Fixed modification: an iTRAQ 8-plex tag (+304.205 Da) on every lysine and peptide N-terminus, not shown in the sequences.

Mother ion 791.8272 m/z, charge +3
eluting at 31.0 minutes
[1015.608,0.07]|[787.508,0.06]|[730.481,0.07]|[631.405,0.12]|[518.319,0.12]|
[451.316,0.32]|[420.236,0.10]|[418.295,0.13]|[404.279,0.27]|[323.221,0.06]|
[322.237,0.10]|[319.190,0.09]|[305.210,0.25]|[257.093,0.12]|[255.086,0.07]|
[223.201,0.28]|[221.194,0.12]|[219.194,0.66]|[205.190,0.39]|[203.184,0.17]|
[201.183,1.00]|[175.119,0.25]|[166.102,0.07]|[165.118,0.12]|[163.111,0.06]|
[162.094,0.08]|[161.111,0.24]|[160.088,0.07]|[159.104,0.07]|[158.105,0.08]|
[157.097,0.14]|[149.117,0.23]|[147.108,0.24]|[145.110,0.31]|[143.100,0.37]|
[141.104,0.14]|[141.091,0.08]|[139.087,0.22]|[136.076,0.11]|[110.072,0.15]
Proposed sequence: VNLVGIDIFTNKK
P(correct): 0.90
Modifications: only the fixed ones
Molecular formula: C88[13C]21H185N26[15N]3O28
Calculated mass: 2372.4559 Da
Share of listed intensity explained: 17%
Bonds covered: 7 of 12
Residues the ladder does not order: I6-D7, I8-K12
Peak assignments: y1 = 451.316; b1 = 404.279; whole tag = 305.210; b2 = 518.319; b3 = 631.405; b7 = 1015.608; b4 = 730.481; b5 = 787.508

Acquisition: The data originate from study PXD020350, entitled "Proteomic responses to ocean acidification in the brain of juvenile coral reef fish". Sampled organism(s): Acanthochromis polyacanthus. Sample details: material: whole brain; time: juvenile, 5 weeks old; extract: protein, tryptic peptides, SCX fractionated; mixed channels: control and elevated CO2 (short-term, long-term, inter-generational) for sensitive and tolerant parental phenotypes. Cleaved with trypsin. MS used: Q Exactive HF.